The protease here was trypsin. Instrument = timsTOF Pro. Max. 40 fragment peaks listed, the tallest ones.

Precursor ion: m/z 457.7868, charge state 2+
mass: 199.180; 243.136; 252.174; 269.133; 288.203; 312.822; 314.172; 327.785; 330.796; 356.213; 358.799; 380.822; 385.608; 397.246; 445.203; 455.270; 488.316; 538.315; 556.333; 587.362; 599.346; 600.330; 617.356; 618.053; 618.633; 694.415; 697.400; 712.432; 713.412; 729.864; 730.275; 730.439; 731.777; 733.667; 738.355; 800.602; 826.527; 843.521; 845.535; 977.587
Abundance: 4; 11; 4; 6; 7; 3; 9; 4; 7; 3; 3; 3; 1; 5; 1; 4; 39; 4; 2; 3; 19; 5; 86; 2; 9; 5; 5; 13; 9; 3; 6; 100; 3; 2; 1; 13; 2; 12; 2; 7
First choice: ALLESLLR
ID confidence: near certain
Elemental formula: C41H75N11O12; Monoisotopic mass: 913.5597 Da; Precursor mass error: -0.7 ppm; Intensity explained: 69%; Bond coverage: 5 of 7
Assignments:
* 288.203 = y2
* 488.316 = y4
* 617.356 = y5
* 730.439 = y6
* 843.521 = y7
* 599.346 = y5-H2O
* 600.330 = y5-NH3
* 712.432 = y6-H2O
* 713.412 = y6-NH3
* 356.213 = int. LLE